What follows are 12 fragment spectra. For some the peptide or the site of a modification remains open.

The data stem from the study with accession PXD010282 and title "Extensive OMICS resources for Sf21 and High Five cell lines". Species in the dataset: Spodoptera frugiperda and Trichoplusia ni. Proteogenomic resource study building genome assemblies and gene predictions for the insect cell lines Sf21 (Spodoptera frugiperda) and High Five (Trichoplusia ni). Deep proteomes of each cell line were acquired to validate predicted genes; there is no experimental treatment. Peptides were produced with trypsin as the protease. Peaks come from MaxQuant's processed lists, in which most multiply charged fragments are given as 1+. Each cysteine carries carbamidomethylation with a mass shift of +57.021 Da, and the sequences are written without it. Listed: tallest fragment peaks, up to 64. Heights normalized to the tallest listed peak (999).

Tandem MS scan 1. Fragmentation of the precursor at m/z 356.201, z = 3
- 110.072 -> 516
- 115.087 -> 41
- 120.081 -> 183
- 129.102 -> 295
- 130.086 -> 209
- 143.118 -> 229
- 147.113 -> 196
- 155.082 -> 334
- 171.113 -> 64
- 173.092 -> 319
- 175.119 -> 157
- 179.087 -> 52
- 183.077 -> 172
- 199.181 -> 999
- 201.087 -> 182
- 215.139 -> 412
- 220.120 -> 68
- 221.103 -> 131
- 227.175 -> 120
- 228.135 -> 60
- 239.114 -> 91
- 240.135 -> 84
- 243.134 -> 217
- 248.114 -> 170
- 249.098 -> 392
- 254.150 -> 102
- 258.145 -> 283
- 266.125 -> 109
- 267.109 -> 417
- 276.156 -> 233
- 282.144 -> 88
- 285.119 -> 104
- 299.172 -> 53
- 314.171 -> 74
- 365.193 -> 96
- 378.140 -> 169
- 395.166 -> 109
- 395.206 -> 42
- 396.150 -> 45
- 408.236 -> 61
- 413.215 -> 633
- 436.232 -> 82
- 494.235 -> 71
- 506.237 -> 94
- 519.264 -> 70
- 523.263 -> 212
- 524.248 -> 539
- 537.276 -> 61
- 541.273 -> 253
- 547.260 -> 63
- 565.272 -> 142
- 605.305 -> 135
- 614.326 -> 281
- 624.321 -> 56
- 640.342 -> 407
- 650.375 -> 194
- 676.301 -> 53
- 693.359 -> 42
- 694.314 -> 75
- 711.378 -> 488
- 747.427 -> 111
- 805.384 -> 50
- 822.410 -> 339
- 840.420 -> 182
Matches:
1. LIEAVQHEK [very high]
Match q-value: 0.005
Protein's organism: Spodoptera frugiperda
Marked peaks: 110.072 -> imm. H | 129.102 -> y1-H2O | 130.086 -> y1-NH3 | 143.118 -> int AV-CO | 147.113 -> y1 | 171.113 -> int AV | 173.092 -> int EA-CO | 183.077 -> int EA-H2O | 199.181 -> a2 | 201.087 -> int EA | 215.139 -> int IE-CO | 227.175 -> b2 | 228.135 -> int VQ | 239.114 -> int HE-CO | 243.134 -> int IE | 249.098 -> int HE-H2O | 258.145 -> y2-H2O | 266.125 -> int QH | 267.109 -> int HE | 276.156 -> y2 | 299.172 -> int AVQ | 314.171 -> int IEA | 365.193 -> int VQH | 395.166 -> int QHE | 395.206 -> y3-H2O | 413.215 -> y3 | 436.232 -> int AVQH | 494.235 -> int VQHE | 523.263 -> y4-H2O | 524.248 -> y4-NH3 | 541.273 -> y4 | 640.342 -> y5 | 711.378 -> y6 | 822.410 -> y7-H2O | 840.420 -> y7

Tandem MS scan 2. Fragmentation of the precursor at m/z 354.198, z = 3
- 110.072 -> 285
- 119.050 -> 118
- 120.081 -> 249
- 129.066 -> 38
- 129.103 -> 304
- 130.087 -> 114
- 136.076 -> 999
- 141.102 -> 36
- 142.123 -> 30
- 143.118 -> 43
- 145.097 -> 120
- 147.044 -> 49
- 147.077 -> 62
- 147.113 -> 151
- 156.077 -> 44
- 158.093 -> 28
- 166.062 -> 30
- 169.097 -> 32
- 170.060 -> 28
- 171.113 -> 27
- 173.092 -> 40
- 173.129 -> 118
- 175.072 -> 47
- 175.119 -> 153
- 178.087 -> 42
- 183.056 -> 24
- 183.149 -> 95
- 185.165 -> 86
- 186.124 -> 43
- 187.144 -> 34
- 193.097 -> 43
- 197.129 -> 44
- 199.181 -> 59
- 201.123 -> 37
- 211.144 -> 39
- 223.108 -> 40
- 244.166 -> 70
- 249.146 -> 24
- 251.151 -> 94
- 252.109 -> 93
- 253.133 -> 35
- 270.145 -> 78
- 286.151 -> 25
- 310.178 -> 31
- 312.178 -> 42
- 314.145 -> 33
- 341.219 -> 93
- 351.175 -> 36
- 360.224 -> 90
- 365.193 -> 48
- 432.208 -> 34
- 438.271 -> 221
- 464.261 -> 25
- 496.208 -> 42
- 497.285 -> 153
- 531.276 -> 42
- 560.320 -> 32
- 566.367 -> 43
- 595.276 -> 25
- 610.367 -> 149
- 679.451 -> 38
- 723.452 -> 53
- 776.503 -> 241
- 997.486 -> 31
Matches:
1. YSSLIHNVK [high]
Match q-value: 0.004
Marked peaks: 110.072 -> imm. H | 129.103 -> y1-H2O | 130.087 -> y1-NH3 | 136.076 -> imm. Y | 147.113 -> y1 | 223.108 -> a2 | 249.146 -> y4++ | 360.224 -> y3 | 365.193 -> int IHN | 464.261 -> int IHNV | 497.285 -> y4 | 610.367 -> y5 | 723.452 -> y6

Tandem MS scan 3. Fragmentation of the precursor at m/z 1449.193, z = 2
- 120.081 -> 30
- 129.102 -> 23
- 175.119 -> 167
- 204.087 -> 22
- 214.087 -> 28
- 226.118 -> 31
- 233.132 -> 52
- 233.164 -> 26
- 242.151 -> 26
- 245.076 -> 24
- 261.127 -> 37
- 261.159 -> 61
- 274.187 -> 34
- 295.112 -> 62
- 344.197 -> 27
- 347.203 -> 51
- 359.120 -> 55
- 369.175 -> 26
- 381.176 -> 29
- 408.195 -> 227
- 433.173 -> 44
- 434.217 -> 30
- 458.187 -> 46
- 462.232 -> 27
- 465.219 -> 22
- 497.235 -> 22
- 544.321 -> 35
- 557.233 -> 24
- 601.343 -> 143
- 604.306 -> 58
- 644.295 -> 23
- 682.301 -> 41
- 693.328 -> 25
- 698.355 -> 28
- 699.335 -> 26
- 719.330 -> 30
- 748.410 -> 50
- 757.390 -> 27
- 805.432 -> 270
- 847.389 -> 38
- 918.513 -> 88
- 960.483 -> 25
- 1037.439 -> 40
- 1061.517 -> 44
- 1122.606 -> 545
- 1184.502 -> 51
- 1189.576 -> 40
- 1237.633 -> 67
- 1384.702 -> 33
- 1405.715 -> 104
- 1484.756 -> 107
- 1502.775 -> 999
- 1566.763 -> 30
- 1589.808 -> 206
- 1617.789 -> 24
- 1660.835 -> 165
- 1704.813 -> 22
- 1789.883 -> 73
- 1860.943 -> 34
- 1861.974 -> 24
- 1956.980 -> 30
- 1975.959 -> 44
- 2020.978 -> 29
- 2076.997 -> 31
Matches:
1. LFM[+15.9949]IGDGATDAEASPPADGFIGFGGNVVR [very high]
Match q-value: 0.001
Protein's organism: Spodoptera frugiperda
Marked peaks: 120.081 -> imm. F | 175.119 -> y1 | 233.132 -> int M[+15.9949]I-CO | 233.164 -> a2 | 261.127 -> int M[+15.9949]I | 261.159 -> b2 | 274.187 -> y2 | 295.112 -> int FM[+15.9949] | 344.197 -> b3-CH4SO | 381.176 -> int PPAD | 408.195 -> b3 | 433.173 -> int M[+15.9949]IGD | 465.219 -> int FM[+15.9949]IG | 544.321 -> y5 | 601.343 -> y6 | 693.328 -> b6 | 748.410 -> y7 | 757.390 -> b8-CH4SO | 805.432 -> y8 | 918.513 -> y9 | 1122.606 -> y11 | 1237.633 -> y12 | 1405.715 -> y14 | 1484.756 -> y15-H2O | 1502.775 -> y15 | 1589.808 -> y16 | 1660.835 -> y17 | 1789.883 -> y18 | 1975.959 -> y20 | 2076.997 -> y21

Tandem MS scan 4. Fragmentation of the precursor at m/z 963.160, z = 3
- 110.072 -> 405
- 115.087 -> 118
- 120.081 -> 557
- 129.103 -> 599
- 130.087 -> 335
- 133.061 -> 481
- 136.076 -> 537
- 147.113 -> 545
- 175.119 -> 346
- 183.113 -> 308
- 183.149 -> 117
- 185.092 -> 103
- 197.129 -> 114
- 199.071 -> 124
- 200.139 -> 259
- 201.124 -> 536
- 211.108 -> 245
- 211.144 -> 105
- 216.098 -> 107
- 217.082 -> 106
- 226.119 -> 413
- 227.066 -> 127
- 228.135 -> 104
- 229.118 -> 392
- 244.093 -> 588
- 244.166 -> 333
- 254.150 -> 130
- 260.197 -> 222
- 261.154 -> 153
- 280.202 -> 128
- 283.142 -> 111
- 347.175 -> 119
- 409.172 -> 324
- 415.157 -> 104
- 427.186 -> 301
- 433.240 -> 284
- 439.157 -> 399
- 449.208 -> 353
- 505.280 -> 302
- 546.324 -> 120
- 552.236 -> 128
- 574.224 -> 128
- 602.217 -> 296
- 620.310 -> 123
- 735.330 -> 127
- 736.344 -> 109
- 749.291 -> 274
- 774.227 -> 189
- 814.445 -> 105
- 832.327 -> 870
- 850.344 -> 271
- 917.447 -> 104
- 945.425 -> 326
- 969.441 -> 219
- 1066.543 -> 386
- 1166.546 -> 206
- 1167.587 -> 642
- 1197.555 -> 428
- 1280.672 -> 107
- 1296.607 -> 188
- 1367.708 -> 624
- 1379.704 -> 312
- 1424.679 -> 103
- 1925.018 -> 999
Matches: no reliable match

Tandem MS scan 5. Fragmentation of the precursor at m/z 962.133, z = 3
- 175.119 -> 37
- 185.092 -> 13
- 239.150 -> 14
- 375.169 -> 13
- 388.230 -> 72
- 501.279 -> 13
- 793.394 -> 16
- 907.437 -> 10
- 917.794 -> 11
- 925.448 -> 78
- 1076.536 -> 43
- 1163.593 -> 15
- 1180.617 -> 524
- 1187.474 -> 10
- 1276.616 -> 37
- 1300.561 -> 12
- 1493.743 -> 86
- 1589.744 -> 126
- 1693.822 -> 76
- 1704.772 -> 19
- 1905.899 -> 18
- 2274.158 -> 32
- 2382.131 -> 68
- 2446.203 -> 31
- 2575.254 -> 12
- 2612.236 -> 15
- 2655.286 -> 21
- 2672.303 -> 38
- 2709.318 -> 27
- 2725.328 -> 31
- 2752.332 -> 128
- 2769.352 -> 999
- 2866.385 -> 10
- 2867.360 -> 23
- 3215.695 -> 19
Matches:
1. DPPEGDVIRPDAEPTDVRPSHTDNVR [very high]
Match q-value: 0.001
Protein's organism: Spodoptera frugiperda
Marked peaks: 175.119 -> y1 | 185.092 -> a2 | 388.230 -> y3 | 907.437 -> y8-H2O | 925.448 -> y8 | 1076.536 -> b10 | 1163.593 -> y10-NH3 | 1180.617 -> y10 | 1493.743 -> y13 | 1589.744 -> b15 | 1693.822 -> y15 | 1704.772 -> b16 | 1905.899 -> y17 | 2274.158 -> y20 | 2382.131 -> b22 | 2446.203 -> y22 | 2575.254 -> y23 | 2655.286 -> y24-NH3 | 2672.303 -> y24 | 2752.332 -> y25-NH3 | 2769.352 -> y25

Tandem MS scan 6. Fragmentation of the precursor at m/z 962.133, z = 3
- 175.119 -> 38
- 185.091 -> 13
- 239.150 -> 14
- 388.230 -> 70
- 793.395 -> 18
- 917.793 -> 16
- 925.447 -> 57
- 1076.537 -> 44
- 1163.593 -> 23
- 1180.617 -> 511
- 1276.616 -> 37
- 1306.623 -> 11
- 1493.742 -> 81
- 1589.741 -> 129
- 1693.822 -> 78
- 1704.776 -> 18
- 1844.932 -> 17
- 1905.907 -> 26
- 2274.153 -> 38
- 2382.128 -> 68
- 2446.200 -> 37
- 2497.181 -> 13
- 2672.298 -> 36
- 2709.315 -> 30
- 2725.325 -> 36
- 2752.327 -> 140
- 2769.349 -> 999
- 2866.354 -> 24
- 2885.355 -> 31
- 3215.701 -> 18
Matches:
1. DPPEGDVIRPDAEPTDVRPSHTDNVR [very high]
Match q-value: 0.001
Protein's organism: Spodoptera frugiperda
Marked peaks: 175.119 -> y1 | 185.091 -> a2 | 388.230 -> y3 | 925.447 -> y8 | 1076.537 -> b10 | 1163.593 -> y10-NH3 | 1180.617 -> y10 | 1493.742 -> y13 | 1589.741 -> b15 | 1693.822 -> y15 | 1704.776 -> b16 | 1905.907 -> y17 | 2274.153 -> y20 | 2382.128 -> b22 | 2446.200 -> y22 | 2672.298 -> y24 | 2752.327 -> y25-NH3 | 2769.349 -> y25

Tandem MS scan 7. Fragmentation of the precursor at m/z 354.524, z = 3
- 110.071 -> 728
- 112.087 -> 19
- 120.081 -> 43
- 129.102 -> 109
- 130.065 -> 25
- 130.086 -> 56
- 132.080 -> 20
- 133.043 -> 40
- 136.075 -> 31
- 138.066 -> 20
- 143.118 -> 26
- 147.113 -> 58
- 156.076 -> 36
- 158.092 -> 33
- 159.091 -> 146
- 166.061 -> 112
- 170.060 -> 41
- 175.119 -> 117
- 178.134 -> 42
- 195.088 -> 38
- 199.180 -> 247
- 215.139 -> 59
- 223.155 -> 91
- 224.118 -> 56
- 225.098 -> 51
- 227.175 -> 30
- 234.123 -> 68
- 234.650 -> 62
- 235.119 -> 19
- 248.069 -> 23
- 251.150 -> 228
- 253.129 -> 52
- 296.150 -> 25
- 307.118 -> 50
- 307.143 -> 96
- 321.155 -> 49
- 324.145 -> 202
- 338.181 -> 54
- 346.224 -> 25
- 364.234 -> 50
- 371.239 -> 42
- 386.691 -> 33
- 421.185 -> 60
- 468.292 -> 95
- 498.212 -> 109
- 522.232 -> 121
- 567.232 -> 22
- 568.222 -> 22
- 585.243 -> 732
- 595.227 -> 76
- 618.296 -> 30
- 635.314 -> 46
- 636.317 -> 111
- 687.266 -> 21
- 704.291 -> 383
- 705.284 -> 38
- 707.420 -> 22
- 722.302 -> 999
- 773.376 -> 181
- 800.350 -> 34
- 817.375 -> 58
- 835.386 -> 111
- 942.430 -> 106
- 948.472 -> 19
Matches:
1. ILLHSCYR [very high]
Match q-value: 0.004
Marked peaks: 110.071 -> imm. H | 112.087 -> imm. R-NH3 | 133.043 -> imm. C(cam) | 136.075 -> imm. Y | 158.092 -> y1-NH3 | 175.119 -> y1 | 199.180 -> a2 | 223.155 -> int LH-CO | 225.098 -> int HS | 227.175 -> b2 | 248.069 -> int SC | 251.150 -> int LH | 321.155 -> y2-NH3 | 338.181 -> y2 | 364.234 -> int LLH | 498.212 -> y3 | 567.232 -> y4-H2O | 568.222 -> y4-NH3 | 585.243 -> y4 | 704.291 -> y5-H2O | 722.302 -> y5 | 817.375 -> y6-H2O | 835.386 -> y6 | 948.472 -> y7

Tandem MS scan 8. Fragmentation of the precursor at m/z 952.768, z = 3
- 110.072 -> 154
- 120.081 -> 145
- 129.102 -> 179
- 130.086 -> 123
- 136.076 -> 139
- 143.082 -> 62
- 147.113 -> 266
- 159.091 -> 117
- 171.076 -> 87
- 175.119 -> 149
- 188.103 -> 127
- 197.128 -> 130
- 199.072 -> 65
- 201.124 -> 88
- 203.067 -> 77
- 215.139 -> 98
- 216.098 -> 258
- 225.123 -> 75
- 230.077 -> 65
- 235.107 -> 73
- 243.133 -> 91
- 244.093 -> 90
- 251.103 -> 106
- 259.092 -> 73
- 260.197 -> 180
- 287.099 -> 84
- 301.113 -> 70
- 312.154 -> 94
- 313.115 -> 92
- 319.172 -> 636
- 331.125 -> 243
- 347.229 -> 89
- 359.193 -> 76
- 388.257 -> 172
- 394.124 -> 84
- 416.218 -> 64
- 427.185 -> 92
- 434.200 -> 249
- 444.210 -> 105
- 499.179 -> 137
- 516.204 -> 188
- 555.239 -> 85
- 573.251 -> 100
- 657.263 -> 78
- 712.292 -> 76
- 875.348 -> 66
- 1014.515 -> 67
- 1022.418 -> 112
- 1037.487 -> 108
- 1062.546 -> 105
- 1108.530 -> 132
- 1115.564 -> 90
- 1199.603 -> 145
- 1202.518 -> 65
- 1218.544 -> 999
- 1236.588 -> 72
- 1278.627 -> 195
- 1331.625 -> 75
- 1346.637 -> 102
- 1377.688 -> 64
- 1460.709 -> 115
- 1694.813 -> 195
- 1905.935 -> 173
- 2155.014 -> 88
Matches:
1. NTDNAWMESIAYNFHDNTGSTVGALK [high]
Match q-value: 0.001
Marked peaks: 110.072 -> imm. H | 120.081 -> imm. F | 129.102 -> y1-H2O | 130.086 -> y1-NH3 | 136.076 -> imm. Y | 147.113 -> y1 | 159.091 -> imm. W | 188.103 -> a2 | 199.072 -> b2-NH3 | 216.098 -> b2 | 260.197 -> y2 | 301.113 -> int DNA | 313.115 -> b3-H2O | 331.125 -> b3 | 388.257 -> y4 | 499.179 -> b5-NH3 | 516.204 -> b5 | 1062.546 -> y11 | 1199.603 -> y12 | 1460.709 -> y14 | 1694.813 -> y16 | 2155.014 -> y20

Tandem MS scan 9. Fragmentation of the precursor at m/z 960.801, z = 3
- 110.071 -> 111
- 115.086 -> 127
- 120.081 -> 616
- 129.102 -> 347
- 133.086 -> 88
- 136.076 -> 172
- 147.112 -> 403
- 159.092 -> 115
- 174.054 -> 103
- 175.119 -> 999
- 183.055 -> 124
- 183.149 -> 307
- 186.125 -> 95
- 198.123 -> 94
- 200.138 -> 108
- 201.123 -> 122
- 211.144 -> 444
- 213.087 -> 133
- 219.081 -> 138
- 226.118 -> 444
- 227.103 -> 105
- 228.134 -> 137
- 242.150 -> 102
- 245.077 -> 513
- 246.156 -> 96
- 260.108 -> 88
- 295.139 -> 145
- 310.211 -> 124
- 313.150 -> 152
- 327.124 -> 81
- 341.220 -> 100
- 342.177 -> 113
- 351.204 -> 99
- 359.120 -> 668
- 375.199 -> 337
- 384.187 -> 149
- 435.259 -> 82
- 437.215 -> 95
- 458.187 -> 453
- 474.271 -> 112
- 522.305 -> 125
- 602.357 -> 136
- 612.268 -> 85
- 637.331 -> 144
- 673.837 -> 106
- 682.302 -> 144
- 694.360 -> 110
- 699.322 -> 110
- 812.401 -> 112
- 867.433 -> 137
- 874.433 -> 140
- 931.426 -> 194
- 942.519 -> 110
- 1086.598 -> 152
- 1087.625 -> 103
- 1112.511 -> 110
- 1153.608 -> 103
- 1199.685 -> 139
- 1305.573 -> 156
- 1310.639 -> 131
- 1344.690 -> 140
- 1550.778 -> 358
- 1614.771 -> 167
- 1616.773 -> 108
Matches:
1. DENVQILPQSAAPLVENMFM[+15.9949]YVAER [high]
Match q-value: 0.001
Marked peaks: 120.081 -> imm. F | 136.076 -> imm. Y | 175.119 -> y1 | 183.149 -> int LP-CO | 198.123 -> int PQ-CO | 200.138 -> int VQ-CO | 211.144 -> int LP | 226.118 -> int PQ | 228.134 -> int VQ | 242.150 -> int QI | 245.077 -> b2 | 295.139 -> int PQS-H2O | 310.211 -> int PLV | 313.150 -> int PQS | 341.220 -> int VQI | 342.177 -> int NVQ | 359.120 -> b3 | 375.199 -> y3 | 384.187 -> int PQSA | 458.187 -> b4 | 474.271 -> y4 | 637.331 -> y5 | 682.302 -> b6-NH3 | 699.322 -> b6 | 812.401 -> b7 | 867.433 -> y7-CH4SO | 931.426 -> y7 | 1305.573 -> y10 | 1614.771 -> y13

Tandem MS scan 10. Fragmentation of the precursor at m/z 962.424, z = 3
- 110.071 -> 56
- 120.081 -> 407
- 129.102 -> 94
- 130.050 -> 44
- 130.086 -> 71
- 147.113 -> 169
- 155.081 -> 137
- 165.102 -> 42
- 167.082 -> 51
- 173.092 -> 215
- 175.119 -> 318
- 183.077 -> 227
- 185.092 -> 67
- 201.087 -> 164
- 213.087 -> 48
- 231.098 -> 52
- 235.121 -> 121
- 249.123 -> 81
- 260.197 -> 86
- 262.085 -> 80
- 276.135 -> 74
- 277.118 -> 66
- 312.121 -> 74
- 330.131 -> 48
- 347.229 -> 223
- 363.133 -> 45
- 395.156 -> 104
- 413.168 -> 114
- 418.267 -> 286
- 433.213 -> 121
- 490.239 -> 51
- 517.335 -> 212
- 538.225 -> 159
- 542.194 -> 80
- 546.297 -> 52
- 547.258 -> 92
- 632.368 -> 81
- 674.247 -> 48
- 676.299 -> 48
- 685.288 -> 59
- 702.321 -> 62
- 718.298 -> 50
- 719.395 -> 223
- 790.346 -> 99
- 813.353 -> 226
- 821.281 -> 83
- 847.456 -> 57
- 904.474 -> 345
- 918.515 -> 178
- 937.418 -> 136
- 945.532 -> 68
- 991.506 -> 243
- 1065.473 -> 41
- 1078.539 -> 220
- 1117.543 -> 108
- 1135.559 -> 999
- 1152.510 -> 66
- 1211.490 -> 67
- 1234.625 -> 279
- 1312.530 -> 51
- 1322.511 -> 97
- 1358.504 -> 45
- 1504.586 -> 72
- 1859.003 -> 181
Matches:
1. EAETM[+15.9949]NM[+15.9949]PHTSDFQVGSSGQSDVASLK [very high]
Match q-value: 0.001
Marked peaks: 110.071 -> imm. H | 120.081 -> imm. F | 129.102 -> y1-H2O | 130.086 -> y1-NH3 | 147.113 -> y1 | 173.092 -> a2 | 183.077 -> b2-H2O | 201.087 -> b2 | 213.087 -> int ET-H2O | 231.098 -> int ET | 235.121 -> int PH | 260.197 -> y2 | 262.085 -> int M[+15.9949]N | 276.135 -> int FQ | 312.121 -> b3-H2O | 330.131 -> b3 | 347.229 -> y3 | 363.133 -> int TM[+15.9949]N | 413.168 -> b4-H2O | 418.267 -> y4 | 517.335 -> y5 | 538.225 -> int PHTSD | 632.368 -> y6 | 674.247 -> b6-H2O | 719.395 -> y7 | 821.281 -> b7-H2O | 847.456 -> y8 | 904.474 -> y9 | 991.506 -> y10 | 1078.539 -> y11 | 1117.543 -> y12-H2O | 1135.559 -> y12 | 1234.625 -> y13 | 1358.504 -> b12-H2O

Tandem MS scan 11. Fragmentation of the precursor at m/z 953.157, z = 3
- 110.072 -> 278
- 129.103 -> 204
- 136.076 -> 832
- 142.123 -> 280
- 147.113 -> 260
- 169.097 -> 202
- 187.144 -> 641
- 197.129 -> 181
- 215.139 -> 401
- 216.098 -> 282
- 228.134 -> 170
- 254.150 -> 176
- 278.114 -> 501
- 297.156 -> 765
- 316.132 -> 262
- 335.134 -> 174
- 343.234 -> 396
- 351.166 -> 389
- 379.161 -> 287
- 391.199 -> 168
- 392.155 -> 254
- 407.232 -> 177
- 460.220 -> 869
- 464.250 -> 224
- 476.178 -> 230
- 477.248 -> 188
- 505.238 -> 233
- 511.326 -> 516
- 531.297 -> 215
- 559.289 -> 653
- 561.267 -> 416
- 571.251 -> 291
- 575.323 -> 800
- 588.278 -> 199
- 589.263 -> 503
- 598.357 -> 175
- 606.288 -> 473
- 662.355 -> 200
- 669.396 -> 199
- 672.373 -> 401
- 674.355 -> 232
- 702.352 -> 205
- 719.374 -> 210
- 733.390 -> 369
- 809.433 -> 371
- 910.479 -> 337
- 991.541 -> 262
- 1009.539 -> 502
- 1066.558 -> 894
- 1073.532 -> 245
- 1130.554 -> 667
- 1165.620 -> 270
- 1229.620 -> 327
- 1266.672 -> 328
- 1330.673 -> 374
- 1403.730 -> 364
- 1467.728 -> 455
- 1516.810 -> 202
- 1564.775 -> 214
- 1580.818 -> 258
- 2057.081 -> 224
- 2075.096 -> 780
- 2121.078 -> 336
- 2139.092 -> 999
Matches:
1. ITGGYNLPAQYVIHTVGPQDASPAM[+15.9949]LK [very high]
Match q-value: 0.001
Marked peaks: 110.072 -> imm. H | 129.103 -> y1-H2O | 136.076 -> imm. Y | 147.113 -> y1 | 169.097 -> int PA | 187.144 -> a2 | 197.129 -> b2-H2O | 215.139 -> b2 | 216.098 -> int TGG | 228.134 -> int NL | 254.150 -> b3-H2O | 278.114 -> int YN | 297.156 -> int PAQ | 316.132 -> int PAM[+15.9949] | 335.134 -> int GYN | 343.234 -> y3-CH4SO | 379.161 -> int TGGY | 391.199 -> int YNL | 392.155 -> int GGYN | 407.232 -> y3 | 460.220 -> int PAQY | 511.326 -> y5-CH4SO | 559.289 -> int PAQYV | 575.323 -> y5 | 588.278 -> b6-H2O | 589.263 -> b6-NH3 | 598.357 -> y6-CH4SO | 606.288 -> b6 | 662.355 -> y6 | 669.396 -> y7-CH4SO | 672.373 -> int PAQYVI | 702.352 -> b7-NH3 | 719.374 -> b7 | 733.390 -> y7 | 1009.539 -> y10-CH4SO | 1066.558 -> y11-CH4SO | 1073.532 -> y10 | 1130.554 -> y11 | 1165.620 -> y12-CH4SO | 1229.620 -> y12 | 1266.672 -> y13-CH4SO | 1330.673 -> y13 | 1403.730 -> y14-CH4SO | 1467.728 -> y14 | 1516.810 -> y15-CH4SO | 1580.818 -> y15 | 2075.096 -> y20-CH4SO | 2121.078 -> y20-H2O | 2139.092 -> y20

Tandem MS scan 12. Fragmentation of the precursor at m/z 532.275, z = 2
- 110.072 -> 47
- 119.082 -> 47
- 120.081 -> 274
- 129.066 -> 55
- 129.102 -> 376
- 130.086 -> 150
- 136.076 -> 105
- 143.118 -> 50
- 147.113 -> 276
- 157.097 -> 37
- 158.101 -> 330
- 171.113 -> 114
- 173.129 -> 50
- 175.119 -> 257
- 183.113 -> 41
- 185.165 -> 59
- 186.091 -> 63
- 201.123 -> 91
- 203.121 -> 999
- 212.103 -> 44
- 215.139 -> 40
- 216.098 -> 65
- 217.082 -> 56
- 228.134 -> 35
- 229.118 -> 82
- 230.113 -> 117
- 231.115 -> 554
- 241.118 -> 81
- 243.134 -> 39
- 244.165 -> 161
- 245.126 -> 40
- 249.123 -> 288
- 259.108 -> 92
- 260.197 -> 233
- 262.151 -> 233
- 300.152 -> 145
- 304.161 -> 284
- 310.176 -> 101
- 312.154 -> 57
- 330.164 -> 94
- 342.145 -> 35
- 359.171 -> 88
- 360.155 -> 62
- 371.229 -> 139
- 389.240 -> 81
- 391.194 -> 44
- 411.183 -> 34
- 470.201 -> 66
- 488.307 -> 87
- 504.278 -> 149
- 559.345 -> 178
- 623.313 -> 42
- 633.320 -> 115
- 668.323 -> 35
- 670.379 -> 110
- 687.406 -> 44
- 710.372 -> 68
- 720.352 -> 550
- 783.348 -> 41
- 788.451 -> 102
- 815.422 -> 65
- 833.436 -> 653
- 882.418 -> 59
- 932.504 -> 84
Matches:
1. MVISEIESR [very high]
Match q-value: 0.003
Marked peaks: 173.129 -> int IS-CO | 175.119 -> y1 | 183.113 -> int IS-H2O | 201.123 -> int IS | 203.121 -> a2 | 215.139 -> int EI-CO | 217.082 -> int SE | 231.115 -> b2 | 243.134 -> int EI | 245.126 -> y2-NH3 | 262.151 -> y2 | 312.154 -> int ISE-H2O | 330.164 -> int ISE | 391.194 -> y3 | 504.278 -> y4 | 633.320 -> y5 | 720.352 -> y6 | 815.422 -> y7-H2O | 833.436 -> y7 | 932.504 -> y8